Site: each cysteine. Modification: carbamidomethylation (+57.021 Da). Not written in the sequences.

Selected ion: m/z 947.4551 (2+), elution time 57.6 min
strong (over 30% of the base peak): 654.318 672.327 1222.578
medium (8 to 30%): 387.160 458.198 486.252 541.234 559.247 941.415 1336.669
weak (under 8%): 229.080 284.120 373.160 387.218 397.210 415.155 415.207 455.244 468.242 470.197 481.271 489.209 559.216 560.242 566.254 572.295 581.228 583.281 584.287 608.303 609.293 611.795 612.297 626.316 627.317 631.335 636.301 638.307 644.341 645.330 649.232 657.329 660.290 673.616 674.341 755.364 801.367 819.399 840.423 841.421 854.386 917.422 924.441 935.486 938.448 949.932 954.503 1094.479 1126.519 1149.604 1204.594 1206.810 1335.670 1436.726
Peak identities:
y5 638.307
y7 +DT 854.386
y8 +S 941.415
y11 +PAL 1222.578
y11++ 611.795
y12 +L 1335.670
y13 +T 1436.726
b3 +AWE 387.160
b4 +A 458.198
b5 +T 559.247
b6 +L 672.327
b8 +PA 840.423
y11-H2O 1204.594
b5-H2O 541.234
b6-H2O 654.318
b9-H2O 935.486
precursor-H2O++ 938.448
y11++ M+1 612.297
b8 M+1 841.421
Sequences that fit: {"AWEATLPALSDTSQFEK": 0.99}
Calculated mass: 1892.9156 Da
Share of listed intensity explained: 62%
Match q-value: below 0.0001
Neutral mass: 1892.896 Da
Order not shown by the fragments: A1-E3, P7-A8, D11-T12, S13-K17

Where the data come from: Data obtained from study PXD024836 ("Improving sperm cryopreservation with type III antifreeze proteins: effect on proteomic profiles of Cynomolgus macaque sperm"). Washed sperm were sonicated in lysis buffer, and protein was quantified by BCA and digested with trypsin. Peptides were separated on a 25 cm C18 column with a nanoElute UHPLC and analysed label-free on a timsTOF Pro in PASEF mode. Recorded for this sample: organism: Macaca fascicularis; material: sperm. Proteolysis was carried out with trypsin. The mass spectrometer was timsTOF Pro.